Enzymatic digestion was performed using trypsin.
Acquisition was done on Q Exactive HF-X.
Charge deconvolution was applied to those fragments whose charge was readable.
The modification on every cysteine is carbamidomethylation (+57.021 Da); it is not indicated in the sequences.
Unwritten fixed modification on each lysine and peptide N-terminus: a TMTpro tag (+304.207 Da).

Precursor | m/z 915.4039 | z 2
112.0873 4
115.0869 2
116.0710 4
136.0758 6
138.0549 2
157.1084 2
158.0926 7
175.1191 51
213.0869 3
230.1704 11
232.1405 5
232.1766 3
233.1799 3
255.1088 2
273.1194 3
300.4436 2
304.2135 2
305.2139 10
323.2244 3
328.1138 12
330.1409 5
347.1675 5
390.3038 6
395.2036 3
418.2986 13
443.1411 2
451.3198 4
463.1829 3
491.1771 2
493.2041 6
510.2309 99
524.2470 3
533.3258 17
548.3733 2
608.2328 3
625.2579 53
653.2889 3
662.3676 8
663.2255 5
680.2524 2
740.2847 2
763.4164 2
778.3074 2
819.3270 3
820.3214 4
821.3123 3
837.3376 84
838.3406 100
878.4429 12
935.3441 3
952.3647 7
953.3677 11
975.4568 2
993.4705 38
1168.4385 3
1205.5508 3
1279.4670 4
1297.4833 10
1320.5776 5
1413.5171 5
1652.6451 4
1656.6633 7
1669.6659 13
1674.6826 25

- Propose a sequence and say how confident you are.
  LDETDDPDDYGDR (confidence 99%)

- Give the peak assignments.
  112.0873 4 immonium R-NH3
115.0869 2 none
116.0710 4 none
136.0758 6 immonium Y
138.0549 2 none
157.1084 2 y1-H2O
158.0926 7 y1-NH3
175.1191 51 y1
213.0869 3 internal DP
230.1704 11 none
232.1405 5 none
232.1766 3 none
233.1799 3 none
255.1088 2 none
273.1194 3 y2-NH3
300.4436 2 none
304.2135 2 none
305.2139 10 tag ion
323.2244 3 none
328.1138 12 internal DDP
330.1409 5 y3-NH3
347.1675 5 y3
390.3038 6 a1
395.2036 3 none
418.2986 13 b1
443.1411 2 internal DDPD
451.3198 4 none
463.1829 3 none
491.1771 2 internal PDDY
493.2041 6 y4-NH3
510.2309 99 y4
524.2470 3 none
533.3258 17 b2
548.3733 2 none
608.2328 3 y5-NH3
625.2579 53 y5
653.2889 3 none
662.3676 8 b3
663.2255 5 internal PDDYGD
680.2524 2 none
740.2847 2 y6
763.4164 2 b4
778.3074 2 none
819.3270 3 y7-H2O
820.3214 4 none
821.3123 3 none
837.3376 84 y7
838.3406 100 none
878.4429 12 b5
935.3441 3 y8-NH3
952.3647 7 y8
953.3677 11 none
975.4568 2 b6-H2O
993.4705 38 b6
1168.4385 3 y10
1205.5508 3 b8
1279.4670 4 y11-H2O
1297.4833 10 y11
1320.5776 5 b9
1413.5171 5 none
1652.6451 4 none
1656.6633 7 none
1669.6659 13 none
1674.6826 25 none

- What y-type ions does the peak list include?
  y1, y3, y4, y5, y6, y7, y8, y10 and y11.